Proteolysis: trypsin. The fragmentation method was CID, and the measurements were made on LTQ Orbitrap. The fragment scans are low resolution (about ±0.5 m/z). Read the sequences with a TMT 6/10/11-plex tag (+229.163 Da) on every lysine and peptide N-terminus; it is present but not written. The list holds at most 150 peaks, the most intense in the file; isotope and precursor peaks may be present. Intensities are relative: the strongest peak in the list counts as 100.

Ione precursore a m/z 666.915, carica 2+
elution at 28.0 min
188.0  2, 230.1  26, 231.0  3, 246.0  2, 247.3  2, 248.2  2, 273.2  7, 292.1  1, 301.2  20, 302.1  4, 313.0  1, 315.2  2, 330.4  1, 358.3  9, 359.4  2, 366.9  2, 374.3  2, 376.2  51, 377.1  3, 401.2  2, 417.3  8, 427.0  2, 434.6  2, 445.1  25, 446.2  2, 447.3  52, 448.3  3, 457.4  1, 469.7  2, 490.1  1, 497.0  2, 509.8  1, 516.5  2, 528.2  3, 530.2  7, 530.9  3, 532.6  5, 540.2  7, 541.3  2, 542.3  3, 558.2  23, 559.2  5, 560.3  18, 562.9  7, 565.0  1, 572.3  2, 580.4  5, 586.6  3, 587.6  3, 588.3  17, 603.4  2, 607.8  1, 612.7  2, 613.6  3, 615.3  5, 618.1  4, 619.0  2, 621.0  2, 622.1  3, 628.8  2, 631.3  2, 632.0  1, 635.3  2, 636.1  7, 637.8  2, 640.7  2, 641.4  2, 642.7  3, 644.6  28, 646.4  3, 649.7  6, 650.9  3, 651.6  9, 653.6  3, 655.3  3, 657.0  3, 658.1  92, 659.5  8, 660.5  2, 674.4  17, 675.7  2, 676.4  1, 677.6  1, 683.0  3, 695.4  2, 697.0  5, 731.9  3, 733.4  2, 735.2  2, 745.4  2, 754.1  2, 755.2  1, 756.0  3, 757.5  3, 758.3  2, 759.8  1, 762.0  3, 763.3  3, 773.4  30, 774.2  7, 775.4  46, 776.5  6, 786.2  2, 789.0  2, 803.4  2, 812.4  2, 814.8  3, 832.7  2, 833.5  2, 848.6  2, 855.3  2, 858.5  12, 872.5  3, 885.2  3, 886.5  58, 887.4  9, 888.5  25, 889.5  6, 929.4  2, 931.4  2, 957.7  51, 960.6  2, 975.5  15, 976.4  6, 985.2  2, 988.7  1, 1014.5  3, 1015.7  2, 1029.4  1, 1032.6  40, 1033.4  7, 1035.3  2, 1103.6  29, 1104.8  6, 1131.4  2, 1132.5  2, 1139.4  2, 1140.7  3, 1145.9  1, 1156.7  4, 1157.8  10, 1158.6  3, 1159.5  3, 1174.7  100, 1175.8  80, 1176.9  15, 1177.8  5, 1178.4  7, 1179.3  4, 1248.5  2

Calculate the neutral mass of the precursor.
The calculation (m/z − 1.00728) × 2 returns 1331.815 Da.

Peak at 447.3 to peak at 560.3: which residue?
The distance between the peaks is 113.0, which fits the residue mass of leucine or isoleucine (L/I), 113.1.

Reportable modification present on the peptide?
Modifications to report: none.

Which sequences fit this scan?
AGSLTNLAK (confidence 99%)

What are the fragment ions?
273.2: a1
301.2: b1
358.3: b2 or y1-H2O
376.2: y1
377.1: y1 M+1
417.3: a3
445.1: b3
446.2: b3 M+1
447.3: y2
448.3: y2 M+1
540.2: b4-H2O
541.3: b4-H2O M+1
542.3: y3-H2O
558.2: b4
559.2: b4 M+1
560.3: y3
631.3: a5
658.1: parent-H2O++
659.5: b5
660.5: b5 M+1
674.4: y4
757.5: y5-H2O
773.4: b6
774.2: b6 M+1
775.4: y5
776.5: y5 M+1
858.5: a7
886.5: b7
887.4: b7 M+1
888.5: y6
889.5: y6 M+1
957.7: b8
975.5: y7
976.4: y7 M+1
1014.5: y8-H2O
1032.6: y8
1033.4: y8 M+1

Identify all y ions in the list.
y1, y2, y3, y4, y5, y6, y7 and y8.

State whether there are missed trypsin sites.
No missed sites.